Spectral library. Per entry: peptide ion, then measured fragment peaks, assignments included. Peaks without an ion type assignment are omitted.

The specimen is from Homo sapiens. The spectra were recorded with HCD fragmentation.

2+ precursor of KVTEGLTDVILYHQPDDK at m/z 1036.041
129.102	505	y1-H2O
147.113	118	y1
262.139	256	y2
474.219	999	y4
584.264	86	y5-H2O
628.362	105	b6
739.332	211	y6
844.441	101	b8
902.397	307	y7
922.441	95	y16++
963.482	80	y17-NH3++
1015.482	296	y8
1027.512	221	p-NH3++
1056.602	103	b10
1128.583	86	y9
1169.676	75	b11
1342.677	75	y11
1443.699	88	y12
1597.832	227	b14
Certainty: confident, 99%

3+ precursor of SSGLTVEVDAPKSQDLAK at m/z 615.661
101.071	205	imm Q
102.055	583	imm E
129.102	999	y1-H2O
130.086	221	y1-NH3
143.118	400	internal GL-CO
147.076	855	a2
147.113	424	y1
157.061	415	b2-H2O
171.113	202	internal GL
175.071	533	b2
201.123	723	y2-NH3
214.082	869	b3-H2O
218.150	258	y2
226.154	194	internal PK
229.118	363	internal VE
232.093	486	b3
330.166	313	internal TVE
331.231	197	y3
586.320	274	y11++
650.840	495	y12++
661.353	164	y6
669.355	169	internal PKSQDL
700.374	372	y13++
750.899	595	y14++
886.500	603	y8
957.541	271	y9
1072.565	402	y10
1171.629	241	y11
Certainty: confident, 99%